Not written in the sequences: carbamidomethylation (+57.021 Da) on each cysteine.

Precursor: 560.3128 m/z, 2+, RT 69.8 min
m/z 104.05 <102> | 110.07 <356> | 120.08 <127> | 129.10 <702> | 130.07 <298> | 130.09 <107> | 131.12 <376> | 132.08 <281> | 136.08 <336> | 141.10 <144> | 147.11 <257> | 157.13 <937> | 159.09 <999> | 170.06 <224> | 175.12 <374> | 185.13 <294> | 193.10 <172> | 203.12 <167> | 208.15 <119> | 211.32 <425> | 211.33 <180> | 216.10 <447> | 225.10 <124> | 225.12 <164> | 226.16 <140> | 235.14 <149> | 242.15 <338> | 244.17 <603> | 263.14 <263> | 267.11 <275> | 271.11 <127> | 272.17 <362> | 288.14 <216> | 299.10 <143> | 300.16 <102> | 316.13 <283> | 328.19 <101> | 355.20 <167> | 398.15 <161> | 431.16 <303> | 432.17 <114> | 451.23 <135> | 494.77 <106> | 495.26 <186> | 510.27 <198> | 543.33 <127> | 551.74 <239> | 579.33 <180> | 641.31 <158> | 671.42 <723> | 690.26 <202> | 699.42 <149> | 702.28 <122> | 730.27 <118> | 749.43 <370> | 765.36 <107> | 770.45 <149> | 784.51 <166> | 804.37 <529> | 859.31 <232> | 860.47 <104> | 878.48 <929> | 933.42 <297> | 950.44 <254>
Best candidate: LQEGLKFER [99%]
Modified residues: none; Formula: C50H82N14O15; Calculated mass: 1118.6084 Da; Precursor mass error: +2.4 ppm; Bonds covered: 5 of 8; Cleavage: one end was not made by the enzyme; Residues the ladder does not order: L1-Q2, G4-L5, F7-E8
Annotated peaks:
120.08,immonium F
175.12,y1
225.12,b2-NH3
242.15,b2
451.23,y3
494.77,y8-H2O^2+
495.26,y8-NH3^2+
579.33,y4
749.43,y6
860.47,y7-H2O
878.48,y7

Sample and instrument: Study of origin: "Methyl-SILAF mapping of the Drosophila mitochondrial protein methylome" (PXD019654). Derived from Drosophila melanogaster. The protease here was trypsin. Fragmentation used: HCD.